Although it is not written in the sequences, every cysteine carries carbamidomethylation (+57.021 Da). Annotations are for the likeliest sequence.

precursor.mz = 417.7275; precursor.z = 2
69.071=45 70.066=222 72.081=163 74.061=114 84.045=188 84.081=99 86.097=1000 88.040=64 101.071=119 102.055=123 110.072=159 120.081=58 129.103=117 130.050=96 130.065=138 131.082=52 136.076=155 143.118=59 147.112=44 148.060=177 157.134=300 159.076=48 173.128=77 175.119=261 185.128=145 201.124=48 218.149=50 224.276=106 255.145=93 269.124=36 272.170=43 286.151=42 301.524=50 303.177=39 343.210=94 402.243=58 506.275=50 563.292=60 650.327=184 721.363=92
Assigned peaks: y1 +R = 175.119, y2 +P = 272.170, y3 +A = 343.210, y4 +Y = 506.275, y6 +SG = 650.327, y7 +A = 721.363, b2 +IA = 185.128, y2-NH3 = 255.145, a2 = 157.134, internal AS-CO = 131.082, internal AS = 159.076, imm. P = 70.066, imm. L/I = 86.097, imm. Y = 136.076
Putative IDs:
- IASGYAPR, 99%
Molecular formula: C37H59N11O11
Calculated monoisotopic mass: 833.4396 Da
Error: +1.1 ppm
Share of listed intensity explained: 54%
Cleavages seen: 6 of 7
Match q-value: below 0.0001
Protein match: histidine kinase (OGH68_24505, A0ABY6II14)
Location: 230-237
Precursor neutral mass: 833.440 Da

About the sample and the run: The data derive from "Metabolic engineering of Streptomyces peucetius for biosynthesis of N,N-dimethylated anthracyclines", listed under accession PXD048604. Source organism: Streptomyces peucetius subsp. caesius. Digested with trypsin. Setup: Q Exactive HF, HCD.